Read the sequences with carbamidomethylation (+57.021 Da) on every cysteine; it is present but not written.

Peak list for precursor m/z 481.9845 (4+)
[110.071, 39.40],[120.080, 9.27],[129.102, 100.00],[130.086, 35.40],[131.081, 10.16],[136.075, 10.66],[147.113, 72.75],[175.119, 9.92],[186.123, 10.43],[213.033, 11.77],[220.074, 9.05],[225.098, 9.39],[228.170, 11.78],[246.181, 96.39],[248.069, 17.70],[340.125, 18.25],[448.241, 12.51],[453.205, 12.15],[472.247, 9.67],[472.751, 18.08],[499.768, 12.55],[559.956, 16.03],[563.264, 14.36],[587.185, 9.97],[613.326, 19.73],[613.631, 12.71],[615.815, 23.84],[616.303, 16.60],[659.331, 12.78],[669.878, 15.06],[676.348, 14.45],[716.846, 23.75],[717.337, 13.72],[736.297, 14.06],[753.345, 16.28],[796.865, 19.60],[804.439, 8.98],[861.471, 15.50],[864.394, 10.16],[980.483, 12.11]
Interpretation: SCDSHLVQHGKIDSDVK
Confidence in the match: almost certain, 99%
Mods: only the fixed ones | Calculated monoisotopic mass: 1923.9109 Da | Error: -1.0 ppm | Explained intensity: 71% | Bond coverage: 11 of 16 | Precursor neutral mass: 1923.909 Da | Stretches of unproven order: S1-C2, D3-H5, V7-Q8, S14-D15
Peak identities: 129.102 [y1-H2O]; 246.181 [y2]; 147.113 [y1]; 110.071 [H immonium]; 130.086 [y1-NH3]; 613.326 [y11(2+)]; 340.125 [int(DSH)]; 248.069 [b2]; 559.956 [y15(3+)]; 861.471 [y8]; 669.878 [y12(2+)]; 676.348 [y6]; 563.264 [y5]; 659.331 [y6-NH3]; 499.768 [y9(2+)]; 448.241 [y4]; 453.205 [int(DSHL)]; 228.170 [y2-H2O]; 186.123 [int(GK)]; 587.185 [b5]; 225.098 [int(SH)]; 220.074 [a2]; 804.439 [y7]

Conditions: Recorded for this sample: run type: standard. Fragmentation = HCD. Material: synthetic peptides.